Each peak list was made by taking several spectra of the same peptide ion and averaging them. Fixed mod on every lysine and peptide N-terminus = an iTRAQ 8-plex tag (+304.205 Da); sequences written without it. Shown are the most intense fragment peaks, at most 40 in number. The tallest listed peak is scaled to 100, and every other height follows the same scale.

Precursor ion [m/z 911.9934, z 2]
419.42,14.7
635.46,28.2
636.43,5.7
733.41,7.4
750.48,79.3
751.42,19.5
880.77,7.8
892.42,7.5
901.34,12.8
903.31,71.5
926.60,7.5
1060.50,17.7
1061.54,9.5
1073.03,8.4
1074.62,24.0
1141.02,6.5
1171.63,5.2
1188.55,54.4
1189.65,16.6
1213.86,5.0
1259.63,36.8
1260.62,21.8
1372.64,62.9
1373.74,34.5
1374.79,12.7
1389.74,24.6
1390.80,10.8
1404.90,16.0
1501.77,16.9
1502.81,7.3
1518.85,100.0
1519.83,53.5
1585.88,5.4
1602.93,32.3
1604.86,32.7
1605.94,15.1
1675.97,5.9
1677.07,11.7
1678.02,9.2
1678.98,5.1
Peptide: NSEDFYQALK [very strong, 99%]
Mods: only the fixed ones
Formula: C68[13C]14H127N19[15N]2O25
Intensity explained: 52%
Source protein: Serine--tRNA ligase, cytoplasmic (At5g27470, Q39230)
Position in protein: 314-323
Organism: Arabidopsis thaliana
Peaks accounted for:
b1: 419.42
y3 or b3: 635.46
b4-NH3: 733.41
b4: 750.48
b4 iso1: 751.42
precursor-H2O 2+: 903.31
y5: 926.60
b6: 1060.50
b6 iso1: 1061.54
y7 or b7: 1188.55
b8: 1259.63
b8 iso1: 1260.62
b9: 1372.64
b9 iso1: 1373.74
y9: 1404.90

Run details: Biological source: Arabidopsis thaliana. Tandem mass spectra were obtained by CID. MS2 resolution: low (0.5 m/z tolerance).